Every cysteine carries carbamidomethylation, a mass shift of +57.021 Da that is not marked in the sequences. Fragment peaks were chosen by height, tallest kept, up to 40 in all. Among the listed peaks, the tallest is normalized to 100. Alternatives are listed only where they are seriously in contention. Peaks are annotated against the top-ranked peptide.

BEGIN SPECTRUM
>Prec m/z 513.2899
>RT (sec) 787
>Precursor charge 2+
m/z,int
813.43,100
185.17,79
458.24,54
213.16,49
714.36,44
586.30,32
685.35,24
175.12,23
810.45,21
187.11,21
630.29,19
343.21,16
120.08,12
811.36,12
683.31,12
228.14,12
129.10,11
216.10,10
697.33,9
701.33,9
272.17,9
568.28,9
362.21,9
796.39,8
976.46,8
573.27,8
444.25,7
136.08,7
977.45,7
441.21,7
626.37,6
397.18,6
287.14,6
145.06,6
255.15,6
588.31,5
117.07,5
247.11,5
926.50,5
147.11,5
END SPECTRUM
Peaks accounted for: y(1) = 175.12, y(4) = 458.24, y(5) = 586.30, y(6) = 714.36, y(7) = 813.43, b(2) = 213.16, y(2)-NH3 = 287.14, y(4)-NH3 = 441.21, y(6)-NH3 = 697.33, a(2) = 185.17, int(VQ) = 228.14
Proposed sequence: VIVQQPGER (prob. 99%)
Modifications: none | Elemental formula: C44H76N14O14 | Calculated monoisotopic mass: 1024.5665 Da | Precursor error: -1.3 ppm | Intensity explained: 59% | Backbone bonds with an ion: 5 of 8 | Protein's organism: Homo sapiens | Neutral mass: 1024.565 Da

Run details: Source organism: Homo sapiens. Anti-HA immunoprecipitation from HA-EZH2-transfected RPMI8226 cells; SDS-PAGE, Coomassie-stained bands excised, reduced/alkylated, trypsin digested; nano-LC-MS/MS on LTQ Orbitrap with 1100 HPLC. Experimental condition: strain: RPMI8226; material: myeloma cell line immunoprecipitate; genotype: transfected with HA-EZH2 plasmid; treatment: anti-HA immunoprecipitation (bait HA-EZH2); extract: anti-HA immunoprecipitate, SDS-PAGE gel band, trypsin digest. The proteins were cleaved with trypsin. For these measurements the instrument was LTQ Orbitrap and fragmentation was done by HCD.